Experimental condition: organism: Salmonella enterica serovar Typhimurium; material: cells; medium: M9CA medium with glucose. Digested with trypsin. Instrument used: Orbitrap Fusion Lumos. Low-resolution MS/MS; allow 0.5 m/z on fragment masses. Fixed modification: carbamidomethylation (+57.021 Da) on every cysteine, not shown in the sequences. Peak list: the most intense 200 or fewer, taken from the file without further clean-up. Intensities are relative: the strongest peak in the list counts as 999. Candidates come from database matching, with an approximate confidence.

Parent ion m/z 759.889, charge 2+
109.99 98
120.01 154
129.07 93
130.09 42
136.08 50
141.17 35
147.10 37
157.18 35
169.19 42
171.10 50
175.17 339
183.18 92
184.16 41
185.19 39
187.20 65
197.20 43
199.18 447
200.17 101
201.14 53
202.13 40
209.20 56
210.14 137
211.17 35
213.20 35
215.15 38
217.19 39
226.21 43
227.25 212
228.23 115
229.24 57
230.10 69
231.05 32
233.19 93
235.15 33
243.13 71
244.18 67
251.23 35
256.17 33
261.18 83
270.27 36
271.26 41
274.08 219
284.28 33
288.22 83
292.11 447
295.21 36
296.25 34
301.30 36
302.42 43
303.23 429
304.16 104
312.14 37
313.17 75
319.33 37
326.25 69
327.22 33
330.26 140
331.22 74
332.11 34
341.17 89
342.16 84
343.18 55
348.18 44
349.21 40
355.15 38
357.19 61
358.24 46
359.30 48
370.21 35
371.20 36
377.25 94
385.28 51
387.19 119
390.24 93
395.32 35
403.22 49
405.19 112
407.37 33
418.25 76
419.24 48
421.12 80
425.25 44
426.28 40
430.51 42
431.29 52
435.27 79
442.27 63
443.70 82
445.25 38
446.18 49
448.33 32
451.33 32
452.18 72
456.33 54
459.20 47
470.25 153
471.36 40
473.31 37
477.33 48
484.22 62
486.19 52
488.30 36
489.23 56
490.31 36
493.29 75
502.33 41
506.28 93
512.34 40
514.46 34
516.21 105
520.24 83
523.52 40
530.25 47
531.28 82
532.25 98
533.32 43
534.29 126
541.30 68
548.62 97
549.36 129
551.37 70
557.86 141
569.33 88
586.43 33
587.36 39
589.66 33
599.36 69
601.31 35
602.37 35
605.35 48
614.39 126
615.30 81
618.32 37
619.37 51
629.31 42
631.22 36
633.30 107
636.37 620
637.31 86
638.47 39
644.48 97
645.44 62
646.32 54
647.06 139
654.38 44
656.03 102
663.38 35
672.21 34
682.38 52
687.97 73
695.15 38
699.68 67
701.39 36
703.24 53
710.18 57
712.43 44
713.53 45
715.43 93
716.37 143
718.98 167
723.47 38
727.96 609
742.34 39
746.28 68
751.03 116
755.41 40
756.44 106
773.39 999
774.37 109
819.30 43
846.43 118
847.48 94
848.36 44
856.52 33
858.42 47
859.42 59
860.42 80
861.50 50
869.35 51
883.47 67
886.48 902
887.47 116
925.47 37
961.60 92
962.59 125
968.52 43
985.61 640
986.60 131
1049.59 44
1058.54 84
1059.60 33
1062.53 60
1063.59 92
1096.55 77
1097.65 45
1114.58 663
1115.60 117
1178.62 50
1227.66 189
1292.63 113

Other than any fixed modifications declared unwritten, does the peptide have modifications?
Yes. Reportable: oxidation on M3.

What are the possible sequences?
GSM(+15.99)IEVLHSNFIR (almost certain, 99%)

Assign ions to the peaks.
773.39 (y(6)), 886.48 (y(7)), 1114.58 (y(9)), 985.61 (y(8)), 636.37 (y(5)), 292.11 (b(3)), 175.17 (y(1)), 274.08 (b(3)-H2O), 1227.66 (y(10)), 120.01 (immonium F), 557.86 (y(9)++), 986.60 (y(8) M+1), 549.36 (y(4)), 534.29 (b(5)), 614.39 (y(10)++), 387.19 (b(4)-H2O), 1115.60 (y(9) M+1), 751.03 (precursor-H2O++), 887.47 (y(7) M+1), 405.19 (b(4)), 774.37 (y(6) M+1), 633.30 (b(6)), 756.44 (y(6)-NH3), 516.21 (b(5)-H2O), 109.99 (immonium H), 377.25 (a(4)), 506.28 (a(5)), 637.31 (y(5) M+1), 288.22 (y(2)), 531.28 (y(4)-H2O), 435.27 (y(3)), 418.25 (y(3)-NH3), 883.47 (b(8)), 619.37 (y(5)-NH3), 968.52 (y(8)-NH3), 755.41 (y(6)-H2O), 618.32 (y(5)-H2O)

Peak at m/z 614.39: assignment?
Ion y(10)++ is the peak at m/z 614.39: the last 10 residues (IEVLHSNFIR), charge 2+.